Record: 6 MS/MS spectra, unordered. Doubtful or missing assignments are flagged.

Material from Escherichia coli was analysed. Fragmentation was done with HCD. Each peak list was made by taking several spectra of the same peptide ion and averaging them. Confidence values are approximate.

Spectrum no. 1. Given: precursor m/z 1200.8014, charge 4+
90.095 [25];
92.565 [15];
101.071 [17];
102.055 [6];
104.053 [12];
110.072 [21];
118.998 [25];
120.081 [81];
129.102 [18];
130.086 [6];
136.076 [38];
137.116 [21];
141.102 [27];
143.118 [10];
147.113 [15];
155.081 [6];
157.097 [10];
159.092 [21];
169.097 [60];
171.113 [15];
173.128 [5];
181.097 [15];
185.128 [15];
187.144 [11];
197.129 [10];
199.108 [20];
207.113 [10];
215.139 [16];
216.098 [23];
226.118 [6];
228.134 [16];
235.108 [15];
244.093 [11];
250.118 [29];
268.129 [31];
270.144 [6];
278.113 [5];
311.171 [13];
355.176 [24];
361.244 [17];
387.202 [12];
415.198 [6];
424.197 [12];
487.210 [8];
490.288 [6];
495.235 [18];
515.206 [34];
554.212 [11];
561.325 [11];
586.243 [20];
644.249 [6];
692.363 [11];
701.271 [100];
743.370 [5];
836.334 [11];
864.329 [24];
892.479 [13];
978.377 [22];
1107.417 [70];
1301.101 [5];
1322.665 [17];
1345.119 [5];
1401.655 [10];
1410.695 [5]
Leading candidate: RAGWCADYNEPTSFLNTMLSNSSMNTAHYKSPAFDSIMAETLK
Confidence: 0.60
Ion assignments:
90.095 [25] [none];
92.565 [15] [none];
101.071 [17] [none];
102.055 [6] [E immonium];
104.053 [12] [M immonium];
110.072 [21] [H immonium];
118.998 [25] [none];
120.081 [81] [F immonium];
129.102 [18] [y1-H2O];
130.086 [6] [y1-NH3];
136.076 [38] [Y immonium];
137.116 [21] [none];
141.102 [27] [none];
143.118 [10] [none];
147.113 [15] [y1];
155.081 [6] [none];
157.097 [10] [none];
159.092 [21] [W immonium];
169.097 [60] [none];
171.113 [15] [none];
173.128 [5] [none];
181.097 [15] [none];
185.128 [15] [none];
187.144 [11] [none];
197.129 [10] [none];
199.108 [20] [none];
207.113 [10] [none];
215.139 [16] [none];
216.098 [23] [none];
226.118 [6] [none];
228.134 [16] [none];
235.108 [15] [none];
244.093 [11] [none];
250.118 [29] [none];
268.129 [31] [none];
270.144 [6] [none];
278.113 [5] [none];
311.171 [13] [none];
355.176 [24] [none];
361.244 [17] [y3];
387.202 [12] [none];
415.198 [6] [none];
424.197 [12] [NTAH internal];
487.210 [8] [none];
490.288 [6] [y4];
495.235 [18] [none];
515.206 [34] [none];
554.212 [11] [none];
561.325 [11] [y5];
586.243 [20] [none];
644.249 [6] [none];
692.363 [11] [y6];
701.271 [100] [none];
743.370 [5] [none];
836.334 [11] [none];
864.329 [24] [none];
892.479 [13] [y8];
978.377 [22] [none];
1107.417 [70] [none];
1301.101 [5] [none];
1322.665 [17] [y12];
1345.119 [5] [none];
1401.655 [10] [none];
1410.695 [5] [none]

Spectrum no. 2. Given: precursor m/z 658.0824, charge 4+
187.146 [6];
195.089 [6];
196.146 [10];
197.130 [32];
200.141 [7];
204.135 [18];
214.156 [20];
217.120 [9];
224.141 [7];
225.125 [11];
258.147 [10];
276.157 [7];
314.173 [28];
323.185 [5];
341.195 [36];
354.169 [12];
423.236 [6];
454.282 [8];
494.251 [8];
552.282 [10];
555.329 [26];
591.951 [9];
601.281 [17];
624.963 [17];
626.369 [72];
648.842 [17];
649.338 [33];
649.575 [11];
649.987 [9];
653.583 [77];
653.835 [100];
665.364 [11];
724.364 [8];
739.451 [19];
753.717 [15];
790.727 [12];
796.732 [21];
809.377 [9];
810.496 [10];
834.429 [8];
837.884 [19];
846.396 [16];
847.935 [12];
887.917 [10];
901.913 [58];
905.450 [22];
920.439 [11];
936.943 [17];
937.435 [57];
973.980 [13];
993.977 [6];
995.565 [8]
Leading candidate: QLEAQLHDANERNDGQAIATIHGK
Confidence: 0.99
Molecular formula: C109H177N37O39
Ion assignments:
187.146 [6] [none];
195.089 [6] [HG internal];
196.146 [10] [none];
197.130 [32] [none];
200.141 [7] [none];
204.135 [18] [y2];
214.156 [20] [a2];
217.120 [9] [none];
224.141 [7] [b2-H2O];
225.125 [11] [b2-NH3];
258.147 [10] [none];
276.157 [7] [none];
314.173 [28] [LEA internal];
323.185 [5] [y3-H2O];
341.195 [36] [y3];
354.169 [12] [b3-NH3];
423.236 [6] [ATIH internal];
454.282 [8] [y4];
494.251 [8] [none];
552.282 [10] [b5-H2O];
555.329 [26] [y5];
591.951 [9] [none];
601.281 [17] [none];
624.963 [17] [none];
626.369 [72] [y6];
648.842 [17] [none];
649.338 [33] [none];
649.575 [11] [none];
649.987 [9] [none];
653.583 [77] [p-H2O++++];
653.835 [100] [p-NH3++++];
665.364 [11] [b6-H2O];
724.364 [8] [none];
739.451 [19] [y7];
753.717 [15] [y21+++];
790.727 [12] [none];
796.732 [21] [y22+++];
809.377 [9] [none];
810.496 [10] [y8];
834.429 [8] [y23+++];
837.884 [19] [b15-NH3++];
846.396 [16] [b15++];
847.935 [12] [y16++];
887.917 [10] [none];
901.913 [58] [b16-NH3++];
905.450 [22] [y17++];
920.439 [11] [none];
936.943 [17] [b17-H2O++];
937.435 [57] [b17-NH3++];
973.980 [13] [y18++];
993.977 [6] [b18-NH3++];
995.565 [8] [y10]

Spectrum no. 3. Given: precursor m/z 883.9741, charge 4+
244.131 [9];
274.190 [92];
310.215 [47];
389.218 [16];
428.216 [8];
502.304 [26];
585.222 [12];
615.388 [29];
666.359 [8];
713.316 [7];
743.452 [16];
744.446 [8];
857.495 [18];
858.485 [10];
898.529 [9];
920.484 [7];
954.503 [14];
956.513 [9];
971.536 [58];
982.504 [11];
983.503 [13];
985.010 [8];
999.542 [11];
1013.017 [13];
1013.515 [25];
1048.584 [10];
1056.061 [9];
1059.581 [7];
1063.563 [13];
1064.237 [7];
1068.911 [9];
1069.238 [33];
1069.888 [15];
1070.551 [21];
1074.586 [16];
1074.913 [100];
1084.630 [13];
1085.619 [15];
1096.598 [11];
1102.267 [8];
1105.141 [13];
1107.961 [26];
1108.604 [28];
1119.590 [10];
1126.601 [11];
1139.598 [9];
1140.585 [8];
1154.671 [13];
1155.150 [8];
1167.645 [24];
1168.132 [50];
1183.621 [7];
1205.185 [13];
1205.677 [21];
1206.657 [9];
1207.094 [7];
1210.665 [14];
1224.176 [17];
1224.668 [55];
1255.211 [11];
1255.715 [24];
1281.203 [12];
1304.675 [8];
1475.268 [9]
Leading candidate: PLVPEEN[+0.9840]DKTTVIALREIEEGLIN[+0.9840]NQILDVR
Confidence: 0.65
Competing matches: PLVPEEN[+0.9840]DKTTVIALREIEEGLINN[+0.9840]QILDVR (confidence 0.30)
Ion assignments for the first candidate:
244.131 [9] [DK internal];
274.190 [92] [y2];
310.215 [47] [b3];
389.218 [16] [y3];
428.216 [8] [none];
502.304 [26] [y4];
585.222 [12] [none];
615.388 [29] [y5];
666.359 [8] [none];
713.316 [7] [none];
743.452 [16] [y6];
744.446 [8] [y6 isotope];
857.495 [18] [y7];
858.485 [10] [y7 isotope];
898.529 [9] [none];
920.484 [7] [none];
954.503 [14] [y8-H2O];
956.513 [9] [y16++];
971.536 [58] [none];
982.504 [11] [none];
983.503 [13] [none];
985.010 [8] [none];
999.542 [11] [none];
1013.017 [13] [none];
1013.515 [25] [none];
1048.584 [10] [y18++];
1056.061 [9] [none];
1059.581 [7] [none];
1063.563 [13] [none];
1064.237 [7] [none];
1068.911 [9] [none];
1069.238 [33] [none];
1069.888 [15] [none];
1070.551 [21] [none];
1074.586 [16] [none];
1074.913 [100] [none];
1084.630 [13] [none];
1085.619 [15] [y9];
1096.598 [11] [y19-NH3++];
1102.267 [8] [none];
1105.141 [13] [y19++];
1107.961 [26] [none];
1108.604 [28] [none];
1119.590 [10] [none];
1126.601 [11] [none];
1139.598 [9] [b20++];
1140.585 [8] [none];
1154.671 [13] [y20++];
1155.150 [8] [none];
1167.645 [24] [none];
1168.132 [50] [b21++];
1183.621 [7] [none];
1205.185 [13] [y21++];
1205.677 [21] [y21++ isotope];
1206.657 [9] [none];
1207.094 [7] [none];
1210.665 [14] [none];
1224.176 [17] [none];
1224.668 [55] [b22++];
1255.211 [11] [none];
1255.715 [24] [y11];
1281.203 [12] [b23++];
1304.675 [8] [none];
1475.268 [9] [none]

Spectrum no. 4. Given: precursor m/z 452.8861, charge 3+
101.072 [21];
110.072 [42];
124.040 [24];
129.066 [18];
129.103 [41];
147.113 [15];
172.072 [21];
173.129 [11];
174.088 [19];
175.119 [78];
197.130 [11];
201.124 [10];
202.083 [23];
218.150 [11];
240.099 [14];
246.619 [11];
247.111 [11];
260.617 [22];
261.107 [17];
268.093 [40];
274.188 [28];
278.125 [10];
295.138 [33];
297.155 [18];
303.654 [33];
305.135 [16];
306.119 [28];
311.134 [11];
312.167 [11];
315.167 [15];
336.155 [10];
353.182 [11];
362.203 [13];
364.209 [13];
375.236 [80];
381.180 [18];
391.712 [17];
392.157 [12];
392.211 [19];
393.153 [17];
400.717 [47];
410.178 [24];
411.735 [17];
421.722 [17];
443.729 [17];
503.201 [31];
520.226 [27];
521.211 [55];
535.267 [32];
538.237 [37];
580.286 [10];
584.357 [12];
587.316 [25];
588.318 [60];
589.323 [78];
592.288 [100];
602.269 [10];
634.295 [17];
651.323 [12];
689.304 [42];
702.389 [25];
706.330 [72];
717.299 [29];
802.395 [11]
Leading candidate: QGHSQINGC[+57.0215]TVR
Confidence: 0.99
Molecular formula: C53H89N21O19S
Ion assignments:
101.072 [21] [a1];
110.072 [42] [H immonium];
124.040 [24] [none];
129.066 [18] [none];
129.103 [41] [none];
147.113 [15] [none];
172.072 [21] [NG internal];
173.129 [11] [TV-CO internal];
174.088 [19] [none];
175.119 [78] [y1];
197.130 [11] [none];
201.124 [10] [TV internal];
202.083 [23] [none];
218.150 [11] [none];
240.099 [14] [none];
246.619 [11] [none];
247.111 [11] [none];
260.617 [22] [b5-H2O++];
261.107 [17] [b5-NH3++];
268.093 [40] [none];
274.188 [28] [y2];
278.125 [10] [none];
295.138 [33] [none];
297.155 [18] [none];
303.654 [33] [none];
305.135 [16] [b3-H2O];
306.119 [28] [b3-NH3];
311.134 [11] [none];
312.167 [11] [none];
315.167 [15] [none];
336.155 [10] [none];
353.182 [11] [none];
362.203 [13] [none];
364.209 [13] [none];
375.236 [80] [y3];
381.180 [18] [none];
391.712 [17] [none];
392.157 [12] [none];
392.211 [19] [none];
393.153 [17] [b4-NH3];
400.717 [47] [none];
410.178 [24] [b4];
411.735 [17] [none];
421.722 [17] [none];
443.729 [17] [none];
503.201 [31] [none];
520.226 [27] [b5-H2O];
521.211 [55] [b5-NH3];
535.267 [32] [y4];
538.237 [37] [b5];
580.286 [10] [none];
584.357 [12] [none];
587.316 [25] [none];
588.318 [60] [none];
589.323 [78] [none];
592.288 [100] [y5];
602.269 [10] [none];
634.295 [17] [b6-NH3];
651.323 [12] [b6];
689.304 [42] [y6-NH3];
702.389 [25] [none];
706.330 [72] [y6];
717.299 [29] [none];
802.395 [11] [y7-NH3]

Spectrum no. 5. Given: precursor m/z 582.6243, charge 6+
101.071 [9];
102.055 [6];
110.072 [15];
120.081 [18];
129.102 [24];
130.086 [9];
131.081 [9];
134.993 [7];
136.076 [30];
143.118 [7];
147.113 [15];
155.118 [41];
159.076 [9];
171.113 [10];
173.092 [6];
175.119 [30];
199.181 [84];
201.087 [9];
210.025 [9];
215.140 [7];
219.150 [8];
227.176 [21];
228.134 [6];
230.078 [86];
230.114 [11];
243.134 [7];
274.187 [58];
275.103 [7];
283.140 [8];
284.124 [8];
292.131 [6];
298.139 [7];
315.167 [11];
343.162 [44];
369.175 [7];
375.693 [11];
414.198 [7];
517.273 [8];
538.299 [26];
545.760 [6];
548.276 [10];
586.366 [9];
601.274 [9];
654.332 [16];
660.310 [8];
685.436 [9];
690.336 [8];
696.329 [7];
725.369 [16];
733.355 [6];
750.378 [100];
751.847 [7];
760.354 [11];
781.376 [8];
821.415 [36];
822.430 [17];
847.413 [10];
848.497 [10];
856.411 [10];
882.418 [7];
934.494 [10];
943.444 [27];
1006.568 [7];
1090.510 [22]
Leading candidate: Q[-17.0265]SEVEFTLPQATM[+15.9949]KRLIEATQFSMAHQDVR
Confidence: 0.90
Molecular formula: C151H240N42O49S2
Ion assignments:
101.071 [9] [Q immonium];
102.055 [6] [E immonium];
110.072 [15] [H immonium];
120.081 [18] [F immonium];
129.102 [24] [none];
130.086 [9] [none];
131.081 [9] [none];
134.993 [7] [none];
136.076 [30] [none];
143.118 [7] [none];
147.113 [15] [none];
155.118 [41] [none];
159.076 [9] [none];
171.113 [10] [none];
173.092 [6] [none];
175.119 [30] [y1];
199.181 [84] [none];
201.087 [9] [none];
210.025 [9] [none];
215.140 [7] [none];
219.150 [8] [none];
227.176 [21] [none];
228.134 [6] [none];
230.078 [86] [none];
230.114 [11] [none];
243.134 [7] [none];
274.187 [58] [y2];
275.103 [7] [none];
283.140 [8] [none];
284.124 [8] [none];
292.131 [6] [none];
298.139 [7] [none];
315.167 [11] [none];
343.162 [44] [QDV internal];
369.175 [7] [none];
375.693 [11] [none];
414.198 [7] [none];
517.273 [8] [y4];
538.299 [26] [none];
545.760 [6] [y9++];
548.276 [10] [none];
586.366 [9] [none];
601.274 [9] [y10-NH3++];
654.332 [16] [y5];
660.310 [8] [y11++];
685.436 [9] [none];
690.336 [8] [none];
696.329 [7] [none];
725.369 [16] [y6];
733.355 [6] [none];
750.378 [100] [none];
751.847 [7] [none];
760.354 [11] [y13++];
781.376 [8] [none];
821.415 [36] [none];
822.430 [17] [none];
847.413 [10] [none];
848.497 [10] [none];
856.411 [10] [y7];
882.418 [7] [none];
934.494 [10] [none];
943.444 [27] [y8];
1006.568 [7] [none];
1090.510 [22] [y9]

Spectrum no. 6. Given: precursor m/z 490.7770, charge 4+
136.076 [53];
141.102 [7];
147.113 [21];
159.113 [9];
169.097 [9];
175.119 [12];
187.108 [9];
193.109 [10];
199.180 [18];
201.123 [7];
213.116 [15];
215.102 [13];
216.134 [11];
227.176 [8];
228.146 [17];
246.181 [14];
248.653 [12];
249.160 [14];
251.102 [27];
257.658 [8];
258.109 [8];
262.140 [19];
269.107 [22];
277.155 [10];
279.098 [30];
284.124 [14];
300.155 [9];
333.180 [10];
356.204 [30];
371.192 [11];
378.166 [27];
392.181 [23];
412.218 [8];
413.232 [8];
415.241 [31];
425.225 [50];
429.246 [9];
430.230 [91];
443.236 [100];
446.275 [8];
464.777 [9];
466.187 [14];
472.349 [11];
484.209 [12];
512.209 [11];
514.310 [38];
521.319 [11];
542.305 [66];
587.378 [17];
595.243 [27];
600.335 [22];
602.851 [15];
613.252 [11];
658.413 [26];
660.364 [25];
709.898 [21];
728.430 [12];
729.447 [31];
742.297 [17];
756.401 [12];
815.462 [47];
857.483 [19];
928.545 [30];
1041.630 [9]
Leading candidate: RAQSVVDYLISKGIPADK
Confidence: 0.99
Molecular formula: C87H146N24O27
Ion assignments:
136.076 [53] [Y immonium];
141.102 [7] [PA-CO internal];
147.113 [21] [y1];
159.113 [9] [SV-CO internal];
169.097 [9] [PA internal];
175.119 [12] [none];
187.108 [9] [SV internal];
193.109 [10] [none];
199.180 [18] [LI-CO internal];
201.123 [7] [IS internal];
213.116 [15] [b4-H2O++];
215.102 [13] [VD internal];
216.134 [11] [SK internal];
227.176 [8] [LI internal];
228.146 [17] [b2];
246.181 [14] [none];
248.653 [12] [none];
249.160 [14] [YL-CO internal];
251.102 [27] [DY-CO internal];
257.658 [8] [none];
258.109 [8] [none];
262.140 [19] [y2];
269.107 [22] [none];
277.155 [10] [YL internal];
279.098 [30] [DY internal];
284.124 [14] [PAD internal];
300.155 [9] [none];
333.180 [10] [y3];
356.204 [30] [b3];
371.192 [11] [none];
378.166 [27] [VDY internal];
392.181 [23] [DYL internal];
412.218 [8] [y4-H2O];
413.232 [8] [none];
415.241 [31] [a4];
425.225 [50] [b4-H2O];
429.246 [9] [none];
430.230 [91] [y4];
443.236 [100] [b4];
446.275 [8] [none];
464.777 [9] [y9++];
466.187 [14] [none];
472.349 [11] [none];
484.209 [12] [none];
512.209 [11] [none];
514.310 [38] [a5];
521.319 [11] [y10++];
542.305 [66] [b5];
587.378 [17] [none];
595.243 [27] [none];
600.335 [22] [y6];
602.851 [15] [y11++];
613.252 [11] [none];
658.413 [26] [none];
660.364 [25] [y12++];
709.898 [21] [y13++];
728.430 [12] [y7];
729.447 [31] [none];
742.297 [17] [none];
756.401 [12] [b7];
815.462 [47] [y8];
857.483 [19] [none];
928.545 [30] [y9];
1041.630 [9] [y10]